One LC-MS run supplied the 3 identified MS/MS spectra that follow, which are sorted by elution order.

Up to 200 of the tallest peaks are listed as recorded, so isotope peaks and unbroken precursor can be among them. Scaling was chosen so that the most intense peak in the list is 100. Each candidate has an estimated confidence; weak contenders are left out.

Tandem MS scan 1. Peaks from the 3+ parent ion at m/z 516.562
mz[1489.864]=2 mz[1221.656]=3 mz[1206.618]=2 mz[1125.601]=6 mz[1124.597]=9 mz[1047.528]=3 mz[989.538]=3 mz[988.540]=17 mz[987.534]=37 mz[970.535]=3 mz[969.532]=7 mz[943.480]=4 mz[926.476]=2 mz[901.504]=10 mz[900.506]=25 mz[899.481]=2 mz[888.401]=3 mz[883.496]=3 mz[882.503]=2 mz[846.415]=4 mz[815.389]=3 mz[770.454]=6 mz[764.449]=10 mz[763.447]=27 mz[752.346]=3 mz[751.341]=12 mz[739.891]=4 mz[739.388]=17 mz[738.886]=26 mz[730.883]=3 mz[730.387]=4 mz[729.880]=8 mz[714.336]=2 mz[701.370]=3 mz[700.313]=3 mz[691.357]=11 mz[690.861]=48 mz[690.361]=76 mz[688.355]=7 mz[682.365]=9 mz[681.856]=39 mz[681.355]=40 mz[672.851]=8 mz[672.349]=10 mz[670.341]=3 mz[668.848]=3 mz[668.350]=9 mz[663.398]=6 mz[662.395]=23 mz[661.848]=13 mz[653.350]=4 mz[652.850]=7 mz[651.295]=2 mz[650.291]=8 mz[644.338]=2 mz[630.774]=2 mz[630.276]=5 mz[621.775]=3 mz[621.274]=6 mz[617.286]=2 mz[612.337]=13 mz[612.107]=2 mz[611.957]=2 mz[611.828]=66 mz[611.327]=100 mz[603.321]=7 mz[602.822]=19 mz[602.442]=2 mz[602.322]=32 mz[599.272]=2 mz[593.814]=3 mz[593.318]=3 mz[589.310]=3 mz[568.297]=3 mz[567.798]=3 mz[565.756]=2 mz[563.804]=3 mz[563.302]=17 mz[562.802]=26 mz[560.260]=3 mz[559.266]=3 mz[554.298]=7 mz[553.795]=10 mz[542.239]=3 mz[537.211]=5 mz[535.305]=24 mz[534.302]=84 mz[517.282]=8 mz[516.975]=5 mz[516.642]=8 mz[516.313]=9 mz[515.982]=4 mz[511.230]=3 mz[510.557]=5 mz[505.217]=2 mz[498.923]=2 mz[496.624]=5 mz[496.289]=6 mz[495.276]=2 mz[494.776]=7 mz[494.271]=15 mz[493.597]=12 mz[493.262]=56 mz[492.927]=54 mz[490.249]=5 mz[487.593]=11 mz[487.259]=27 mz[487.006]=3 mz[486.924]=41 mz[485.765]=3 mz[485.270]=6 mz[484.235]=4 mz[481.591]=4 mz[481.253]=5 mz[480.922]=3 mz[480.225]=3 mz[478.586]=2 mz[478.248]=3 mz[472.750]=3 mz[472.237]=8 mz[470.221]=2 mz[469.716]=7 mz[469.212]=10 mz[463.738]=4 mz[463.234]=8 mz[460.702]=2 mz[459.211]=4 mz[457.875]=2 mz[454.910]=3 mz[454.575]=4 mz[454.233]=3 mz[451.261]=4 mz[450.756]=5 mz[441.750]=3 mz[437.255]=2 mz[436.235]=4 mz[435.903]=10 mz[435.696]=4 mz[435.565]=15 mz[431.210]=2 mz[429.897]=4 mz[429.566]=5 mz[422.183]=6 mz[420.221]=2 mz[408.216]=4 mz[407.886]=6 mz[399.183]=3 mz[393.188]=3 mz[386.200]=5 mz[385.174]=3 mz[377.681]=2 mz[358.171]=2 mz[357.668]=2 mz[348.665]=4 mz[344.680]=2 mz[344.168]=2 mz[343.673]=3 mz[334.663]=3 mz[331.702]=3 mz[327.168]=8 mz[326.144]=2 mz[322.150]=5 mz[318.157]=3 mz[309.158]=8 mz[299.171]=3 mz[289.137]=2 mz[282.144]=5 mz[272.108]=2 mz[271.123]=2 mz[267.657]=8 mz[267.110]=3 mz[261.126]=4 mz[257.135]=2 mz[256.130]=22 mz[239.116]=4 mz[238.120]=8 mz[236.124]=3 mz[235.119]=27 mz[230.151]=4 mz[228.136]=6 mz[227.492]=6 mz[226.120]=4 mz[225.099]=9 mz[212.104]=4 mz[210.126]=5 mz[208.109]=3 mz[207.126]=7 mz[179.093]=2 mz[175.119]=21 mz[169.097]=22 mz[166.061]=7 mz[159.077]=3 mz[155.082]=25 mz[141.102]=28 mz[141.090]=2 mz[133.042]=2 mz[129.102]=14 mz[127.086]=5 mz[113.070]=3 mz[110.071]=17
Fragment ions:
110.07 → Imm-H
133.04 → a(1)
175.12 → y(1)
271.12 → b(2)-H2O
272.11 → b(2)-NH3
289.14 → b(2)
422.18 → y(3)
435.70 → y(7)-H2O++
510.56 → prec-H2O+++
537.21 → y(4)
565.76 → y(10)++
621.27 → y(11)-H2O++
621.78 → y(11)-H2O++ isotope
630.28 → y(11)++
630.77 → y(11)++ isotope
650.29 → y(5)
651.30 → y(5) isotope
751.34 → y(6)
752.35 → y(6) isotope
888.40 → y(7)
Call: C[Carbamidomethyl]KEGGQHTLDSC[Carbamidomethyl]R
Conf.: probable, 90%
Monoisotopic mass: 1546.6617 Da | Intensity explained: 6% | Protein's organism: Bos taurus | Measured neutral mass: 1546.664 Da | Stretches of unproven order: C1-K2, G4-Q6, S11-C12

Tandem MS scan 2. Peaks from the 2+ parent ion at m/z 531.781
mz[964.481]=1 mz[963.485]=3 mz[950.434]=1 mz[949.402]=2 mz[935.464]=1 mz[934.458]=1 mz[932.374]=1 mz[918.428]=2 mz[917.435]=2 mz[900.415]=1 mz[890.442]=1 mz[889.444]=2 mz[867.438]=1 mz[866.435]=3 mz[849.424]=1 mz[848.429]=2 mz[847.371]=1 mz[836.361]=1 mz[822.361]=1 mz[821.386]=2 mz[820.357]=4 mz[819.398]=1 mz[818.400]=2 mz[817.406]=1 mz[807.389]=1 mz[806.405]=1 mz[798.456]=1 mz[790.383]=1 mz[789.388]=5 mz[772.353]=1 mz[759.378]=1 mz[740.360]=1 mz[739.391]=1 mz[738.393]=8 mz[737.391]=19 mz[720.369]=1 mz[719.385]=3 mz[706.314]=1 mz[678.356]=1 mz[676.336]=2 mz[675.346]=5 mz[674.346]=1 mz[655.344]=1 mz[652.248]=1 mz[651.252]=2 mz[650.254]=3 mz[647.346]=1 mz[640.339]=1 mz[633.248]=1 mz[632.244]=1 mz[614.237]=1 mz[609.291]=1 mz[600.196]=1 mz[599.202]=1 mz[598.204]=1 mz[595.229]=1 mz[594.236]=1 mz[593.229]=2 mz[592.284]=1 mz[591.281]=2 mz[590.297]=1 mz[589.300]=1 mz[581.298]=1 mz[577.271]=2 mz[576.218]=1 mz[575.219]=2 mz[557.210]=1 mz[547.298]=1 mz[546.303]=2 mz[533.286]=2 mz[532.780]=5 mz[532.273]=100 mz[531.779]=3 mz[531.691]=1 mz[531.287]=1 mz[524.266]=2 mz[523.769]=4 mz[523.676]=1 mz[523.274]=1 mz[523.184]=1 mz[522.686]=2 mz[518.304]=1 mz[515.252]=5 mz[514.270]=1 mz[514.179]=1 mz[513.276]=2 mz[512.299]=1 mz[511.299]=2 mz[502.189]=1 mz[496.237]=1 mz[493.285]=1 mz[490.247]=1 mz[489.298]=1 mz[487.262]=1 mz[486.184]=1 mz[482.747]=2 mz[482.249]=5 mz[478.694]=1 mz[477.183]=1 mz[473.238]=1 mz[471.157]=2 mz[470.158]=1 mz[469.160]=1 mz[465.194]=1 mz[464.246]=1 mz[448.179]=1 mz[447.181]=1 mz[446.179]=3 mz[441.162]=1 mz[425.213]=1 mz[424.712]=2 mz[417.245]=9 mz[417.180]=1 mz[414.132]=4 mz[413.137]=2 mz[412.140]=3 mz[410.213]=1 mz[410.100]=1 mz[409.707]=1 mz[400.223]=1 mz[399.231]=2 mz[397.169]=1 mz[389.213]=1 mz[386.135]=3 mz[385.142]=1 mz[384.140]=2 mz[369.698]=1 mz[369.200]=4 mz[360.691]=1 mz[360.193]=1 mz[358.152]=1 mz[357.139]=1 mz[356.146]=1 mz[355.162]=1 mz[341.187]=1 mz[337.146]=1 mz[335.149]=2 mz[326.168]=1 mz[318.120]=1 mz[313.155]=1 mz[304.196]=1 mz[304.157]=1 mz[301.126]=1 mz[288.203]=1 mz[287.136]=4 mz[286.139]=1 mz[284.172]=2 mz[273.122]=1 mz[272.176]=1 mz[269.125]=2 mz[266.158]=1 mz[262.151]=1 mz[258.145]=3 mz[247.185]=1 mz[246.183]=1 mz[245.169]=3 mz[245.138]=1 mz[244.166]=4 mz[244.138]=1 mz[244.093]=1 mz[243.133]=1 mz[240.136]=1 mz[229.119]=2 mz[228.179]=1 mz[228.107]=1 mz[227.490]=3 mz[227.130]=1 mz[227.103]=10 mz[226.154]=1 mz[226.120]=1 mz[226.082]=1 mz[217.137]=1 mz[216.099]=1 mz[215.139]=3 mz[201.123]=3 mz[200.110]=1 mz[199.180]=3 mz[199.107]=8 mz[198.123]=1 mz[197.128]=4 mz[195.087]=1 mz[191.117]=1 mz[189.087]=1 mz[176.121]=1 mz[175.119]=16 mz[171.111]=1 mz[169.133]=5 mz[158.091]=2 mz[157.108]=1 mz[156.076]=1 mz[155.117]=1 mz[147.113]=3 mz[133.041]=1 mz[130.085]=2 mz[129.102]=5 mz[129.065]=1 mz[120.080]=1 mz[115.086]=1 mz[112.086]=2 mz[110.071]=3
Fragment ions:
110.07 → Imm-H
129.10 → y(1)-H2O
130.09 → y(1)-NH3
147.11 → y(1)
169.13 → a(2)
197.13 → b(2)
284.17 → y(2)
326.17 → b(3)
341.19 → y(3)
356.15 → EPE internal
360.19 → y(7)-H2O++
360.69 → y(7)-H2O++ isotope
369.20 → y(7)++
424.71 → y(8)-H2O++
425.21 → y(8)-H2O++ isotope
473.24 → y(9)-H2O++
482.25 → y(9)++
482.75 → y(9)++ isotope
511.30 → y(5)
512.30 → y(5) isotope
523.27 → prec-NH3++
531.78 → prec++
591.28 → b(6)-H2O
592.28 → b(6)-H2O isotope
609.29 → b(6)
640.34 → y(6)
719.39 → y(7)-H2O
720.37 → y(7)-NH3
737.39 → y(7)
738.39 → y(7) isotope
739.39 → y(7) 2nd isotope
848.43 → y(8)-H2O
849.42 → y(8)-H2O isotope
866.44 → y(8)
867.44 → y(8) isotope
963.49 → y(9)
964.48 → y(9) isotope
Call: VPEPEGLGHK
Conf.: confident, 99%
Monoisotopic mass: 1061.5506 Da | Intensity explained: 22% | Protein's organism: Bos taurus | Measured neutral mass: 1061.547 Da | Stretches of unproven order: none

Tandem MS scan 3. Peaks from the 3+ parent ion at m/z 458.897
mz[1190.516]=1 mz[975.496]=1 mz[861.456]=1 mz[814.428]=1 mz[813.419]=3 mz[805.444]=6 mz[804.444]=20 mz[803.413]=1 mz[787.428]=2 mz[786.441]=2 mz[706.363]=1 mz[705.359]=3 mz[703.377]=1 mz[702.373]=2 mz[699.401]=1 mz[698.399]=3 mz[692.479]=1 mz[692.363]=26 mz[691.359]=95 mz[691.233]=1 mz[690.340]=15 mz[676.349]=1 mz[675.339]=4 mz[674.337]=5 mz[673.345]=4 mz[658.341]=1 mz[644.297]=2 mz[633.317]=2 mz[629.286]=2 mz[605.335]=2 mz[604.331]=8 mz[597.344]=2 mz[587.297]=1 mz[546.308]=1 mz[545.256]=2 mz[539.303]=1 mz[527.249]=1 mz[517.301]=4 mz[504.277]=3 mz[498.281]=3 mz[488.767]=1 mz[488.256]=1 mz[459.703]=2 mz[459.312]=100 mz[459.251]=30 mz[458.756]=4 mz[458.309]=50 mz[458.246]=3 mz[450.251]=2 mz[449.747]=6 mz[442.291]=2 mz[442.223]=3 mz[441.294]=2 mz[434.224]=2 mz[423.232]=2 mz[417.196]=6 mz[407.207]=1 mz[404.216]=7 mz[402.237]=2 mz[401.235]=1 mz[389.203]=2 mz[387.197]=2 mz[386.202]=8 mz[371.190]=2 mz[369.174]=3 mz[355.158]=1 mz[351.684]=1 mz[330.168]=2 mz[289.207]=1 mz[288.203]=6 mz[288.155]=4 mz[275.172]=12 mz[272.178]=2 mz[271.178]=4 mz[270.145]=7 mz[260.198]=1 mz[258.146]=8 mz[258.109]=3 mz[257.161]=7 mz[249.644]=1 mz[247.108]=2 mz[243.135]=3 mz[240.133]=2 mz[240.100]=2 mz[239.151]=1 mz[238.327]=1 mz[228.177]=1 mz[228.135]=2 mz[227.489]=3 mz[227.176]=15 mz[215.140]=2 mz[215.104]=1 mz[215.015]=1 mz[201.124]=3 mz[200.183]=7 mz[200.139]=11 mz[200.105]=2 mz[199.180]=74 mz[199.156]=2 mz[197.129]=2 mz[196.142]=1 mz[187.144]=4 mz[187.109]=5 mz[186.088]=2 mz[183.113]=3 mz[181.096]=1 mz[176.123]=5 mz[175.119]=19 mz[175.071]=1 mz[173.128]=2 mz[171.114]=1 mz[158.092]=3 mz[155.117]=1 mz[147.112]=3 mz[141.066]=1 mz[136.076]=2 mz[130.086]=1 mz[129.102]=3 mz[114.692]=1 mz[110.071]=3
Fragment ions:
110.07 → Imm-H
136.08 → Imm-Y
158.09 → a(2)
175.12 → y(1)
176.12 → y(1) isotope
186.09 → b(2)
249.64 → y(4)++
257.16 → y(2)-NH3
488.26 → y(8)++
498.28 → y(4)
597.34 → y(5)
698.40 → y(6)
699.40 → y(6) isotope
861.46 → y(7)
975.50 → y(8)
Call: ANDVNYTVHSVR
Conf.: probable, 90%
Monoisotopic mass: 1373.6688 Da | Intensity explained: 7% | Protein's organism: Bos taurus | Measured neutral mass: 1373.669 Da | Stretches of unproven order: A1-N2, D3-V4, H9-V11

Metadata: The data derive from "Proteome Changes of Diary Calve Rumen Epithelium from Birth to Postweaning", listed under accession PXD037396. Organism(s): Bos taurus. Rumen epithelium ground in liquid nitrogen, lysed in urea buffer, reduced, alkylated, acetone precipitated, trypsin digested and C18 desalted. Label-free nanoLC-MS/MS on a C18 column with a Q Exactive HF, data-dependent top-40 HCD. Conditions of this sample: strain: Holstein; material: rumen epithelium. Proteolysis was carried out with trypsin. Instrument used: Q Exactive HF. Fragmentation used: HCD.